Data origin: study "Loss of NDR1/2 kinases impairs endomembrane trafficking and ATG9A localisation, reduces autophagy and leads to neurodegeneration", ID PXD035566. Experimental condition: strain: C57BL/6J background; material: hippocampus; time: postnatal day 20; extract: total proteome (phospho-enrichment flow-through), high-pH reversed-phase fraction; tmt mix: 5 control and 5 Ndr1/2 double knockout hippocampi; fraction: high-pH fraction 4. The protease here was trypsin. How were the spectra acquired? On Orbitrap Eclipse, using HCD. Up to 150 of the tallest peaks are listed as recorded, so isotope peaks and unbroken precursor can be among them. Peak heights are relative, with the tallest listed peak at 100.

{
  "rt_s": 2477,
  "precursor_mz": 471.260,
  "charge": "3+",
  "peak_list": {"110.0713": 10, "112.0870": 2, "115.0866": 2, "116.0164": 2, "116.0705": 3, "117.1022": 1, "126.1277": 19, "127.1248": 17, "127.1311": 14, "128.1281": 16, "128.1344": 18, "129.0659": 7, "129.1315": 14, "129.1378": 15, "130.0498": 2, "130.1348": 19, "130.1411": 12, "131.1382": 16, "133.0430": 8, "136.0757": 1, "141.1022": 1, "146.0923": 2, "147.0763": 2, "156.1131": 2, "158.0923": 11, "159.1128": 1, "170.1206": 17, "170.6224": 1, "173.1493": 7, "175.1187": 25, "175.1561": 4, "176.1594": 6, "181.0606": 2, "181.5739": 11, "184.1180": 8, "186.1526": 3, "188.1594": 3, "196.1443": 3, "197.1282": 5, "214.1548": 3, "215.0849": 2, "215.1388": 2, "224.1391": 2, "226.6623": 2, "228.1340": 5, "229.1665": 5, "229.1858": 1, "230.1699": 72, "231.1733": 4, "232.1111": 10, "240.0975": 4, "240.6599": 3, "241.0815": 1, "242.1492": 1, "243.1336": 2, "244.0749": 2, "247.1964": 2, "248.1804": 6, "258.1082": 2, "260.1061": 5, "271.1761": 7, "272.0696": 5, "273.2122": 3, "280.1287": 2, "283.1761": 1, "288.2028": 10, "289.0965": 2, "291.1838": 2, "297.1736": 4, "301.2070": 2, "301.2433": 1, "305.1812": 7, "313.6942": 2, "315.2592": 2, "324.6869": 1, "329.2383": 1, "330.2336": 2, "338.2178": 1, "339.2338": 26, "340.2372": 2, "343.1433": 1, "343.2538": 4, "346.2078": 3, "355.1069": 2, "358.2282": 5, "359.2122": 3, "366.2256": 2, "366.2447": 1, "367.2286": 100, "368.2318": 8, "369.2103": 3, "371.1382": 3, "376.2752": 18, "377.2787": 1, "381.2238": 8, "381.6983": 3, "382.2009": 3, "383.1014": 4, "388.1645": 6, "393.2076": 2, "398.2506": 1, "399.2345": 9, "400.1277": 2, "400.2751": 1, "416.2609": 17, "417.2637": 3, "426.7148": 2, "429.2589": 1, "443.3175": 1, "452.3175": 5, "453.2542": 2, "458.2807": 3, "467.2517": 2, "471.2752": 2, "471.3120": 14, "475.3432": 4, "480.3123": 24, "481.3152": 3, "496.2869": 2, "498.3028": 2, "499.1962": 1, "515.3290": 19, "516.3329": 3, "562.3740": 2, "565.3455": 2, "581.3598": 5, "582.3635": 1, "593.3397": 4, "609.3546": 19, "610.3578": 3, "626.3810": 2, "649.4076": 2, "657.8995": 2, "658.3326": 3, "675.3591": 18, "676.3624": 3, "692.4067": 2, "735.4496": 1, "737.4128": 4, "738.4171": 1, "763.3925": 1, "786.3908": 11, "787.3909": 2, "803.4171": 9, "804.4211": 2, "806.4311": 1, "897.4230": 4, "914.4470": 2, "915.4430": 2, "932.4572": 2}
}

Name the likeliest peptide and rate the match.
[TMT6plex]-HLEQC[Carbamidomethyl]VQLR 0.99

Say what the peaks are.
110.0713 = immonium H; 112.0870 = immonium R-17; 126.1277 = reporter; 127.1248 = reporter; 127.1311 = reporter; 128.1281 = reporter; 128.1344 = reporter; 129.1315 = reporter; 129.1378 = reporter; 130.1348 = reporter; 130.1411 = reporter; 131.1382 = reporter; 133.0430 = immonium C(cam); 158.0923 = y1-17; 175.1187 = y1; 184.1180 = b1^2+; 214.1548 = internal QL-28; 215.1388 = internal LE-28; 228.1340 = internal VQ; 230.1699 = cleaved tag; 231.1733 = cleaved tag iso1; 232.1111 = internal C[Carbamidomethyl]V-28; 240.0975 = internal EQ-18; 240.6599 = b2^2+; 242.1492 = internal QL; 243.1336 = internal LE; 258.1082 = internal EQ; 260.1061 = internal C[Carbamidomethyl]V; 271.1761 = y2-17; 288.2028 = y2; 289.0965 = internal QC[Carbamidomethyl]; 305.1812 = b3^2+; 339.2338 = a1; 340.2372 = a1 iso1; 367.2286 = b1; 368.2318 = b1 iso1; 369.2103 = b4^2+; 388.1645 = internal QC[Carbamidomethyl]V; 398.2506 = y3-18; 399.2345 = y3-17; 416.2609 = y3; 417.2637 = y3 iso1; 452.3175 = a2; 480.3123 = b2; 481.3152 = b2 iso1; 498.3028 = y4-17; 515.3290 = y4; 516.3329 = y4 iso1; 581.3598 = a3; 582.3635 = a3 iso1; 609.3546 = b3; 610.3578 = b3 iso1; 658.3326 = y5-17; 675.3591 = y5; 676.3624 = y5 iso1; 737.4128 = b4; 738.4171 = b4 iso1; 786.3908 = y6-17; 787.3909 = y6-17 iso1; 803.4171 = y6; 804.4211 = y6 iso1; 914.4470 = y7-18; 915.4430 = y7-18 iso1; 932.4572 = y7

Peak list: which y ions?
y1, y2, y3, y4, y5, y6 and y7.

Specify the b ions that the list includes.
b1, b2, b3 and b4.

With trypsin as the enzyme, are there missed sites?
The peptide contains none.

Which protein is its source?
Triple functional domain protein (Trio, Q0KL02), residues 902 to 910.